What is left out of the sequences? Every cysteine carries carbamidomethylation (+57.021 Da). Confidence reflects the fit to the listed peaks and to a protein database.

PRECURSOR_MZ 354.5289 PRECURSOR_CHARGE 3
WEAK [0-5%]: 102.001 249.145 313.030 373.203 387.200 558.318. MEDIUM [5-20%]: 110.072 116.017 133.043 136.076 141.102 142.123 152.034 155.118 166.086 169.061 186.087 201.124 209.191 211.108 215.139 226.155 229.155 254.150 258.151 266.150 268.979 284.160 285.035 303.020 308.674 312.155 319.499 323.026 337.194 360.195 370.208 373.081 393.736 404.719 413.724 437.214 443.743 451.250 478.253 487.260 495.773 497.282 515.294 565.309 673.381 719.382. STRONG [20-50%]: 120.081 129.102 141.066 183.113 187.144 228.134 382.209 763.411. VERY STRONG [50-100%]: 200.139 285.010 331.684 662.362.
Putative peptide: ANITPKRDF
Posterior probability: 0.99
Runners-up: none in contention
Molecular formula: C47H76N14O14
Bond coverage: 7 of 8
Annotated peaks:
| m/z | ion |
|---|---|
| 120.08 | Imm-F |
| 166.09 | y1 |
| 169.06 | b2-NH3 |
| 186.09 | b2 |
| 331.68 | y5^2 |
| 373.20 | y6-H2O^2 |
| 382.21 | y6^2 |
| 437.21 | y3 |
| 487.26 | y8-NH3^2 |
| 495.77 | y8^2 |
| 497.28 | int PKRD |
| 565.31 | y4 |
| 662.36 | y5 |
| 763.41 | y6 |

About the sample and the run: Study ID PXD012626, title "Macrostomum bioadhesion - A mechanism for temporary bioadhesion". In terms of species, the sample is from Macrostomum lignano. The study identifies the proteins behind temporary adhesion in the flatworm Macrostomum lignano. Adhesive footprints from intact and tail-amputated worms, deglycosylated tail tissue, and lectin PNA pull-downs with blocked-lectin controls were analysed by LC-MS/MS after digestion with different proteases. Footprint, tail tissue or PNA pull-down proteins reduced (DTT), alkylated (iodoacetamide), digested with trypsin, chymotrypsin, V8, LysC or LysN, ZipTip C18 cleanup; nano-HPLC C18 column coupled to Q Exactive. Sample details: strain: DV1; material: adhesive footprints. Digestion: chymotrypsin. Tandem mass spectra were obtained on Q Exactive by means of HCD fragmentation.